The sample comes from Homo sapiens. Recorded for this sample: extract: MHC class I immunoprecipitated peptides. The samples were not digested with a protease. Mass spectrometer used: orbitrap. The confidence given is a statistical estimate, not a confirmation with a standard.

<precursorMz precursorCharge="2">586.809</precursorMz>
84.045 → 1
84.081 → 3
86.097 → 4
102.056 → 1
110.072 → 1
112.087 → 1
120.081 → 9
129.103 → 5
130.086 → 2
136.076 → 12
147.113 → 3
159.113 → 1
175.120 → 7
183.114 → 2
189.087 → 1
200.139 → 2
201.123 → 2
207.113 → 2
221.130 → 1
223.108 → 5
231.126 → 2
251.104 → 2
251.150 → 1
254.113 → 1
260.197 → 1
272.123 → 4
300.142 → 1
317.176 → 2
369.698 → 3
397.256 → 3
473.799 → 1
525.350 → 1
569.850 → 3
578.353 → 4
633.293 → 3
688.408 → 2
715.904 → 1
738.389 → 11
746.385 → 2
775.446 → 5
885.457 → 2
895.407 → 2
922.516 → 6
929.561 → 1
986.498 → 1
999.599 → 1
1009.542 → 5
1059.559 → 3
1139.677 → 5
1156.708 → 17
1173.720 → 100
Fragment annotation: 84.08: immonium K-NH3; 86.10: immonium L/I; 110.07: immonium H; 120.08: immonium F; 129.10: y(1)-H2O; 130.09: y(1)-NH3; 136.08: immonium Y; 147.11: y(1); 223.11: a(2); 251.10: b(2); 260.20: y(2); 397.26: y(3); 525.35: y(4); 688.41: y(5); 775.45: y(6); 895.41: b(7)-H2O; 922.52: y(7); 1009.54: y(8)
Best candidate: YSFSYKHLK
ID confidence: 99%
Modifications: none
Monoisotopic mass: 1171.6026 Da
Explained intensity: 27%
Bond coverage: 8 of 8
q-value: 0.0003
Source protein: ATP synthase F(0) complex subunit f, mitochondrial (ATP5MF, P56134)
Residues: 78-86
Taxon: Homo sapiens
Order not fixed by the main ion series: none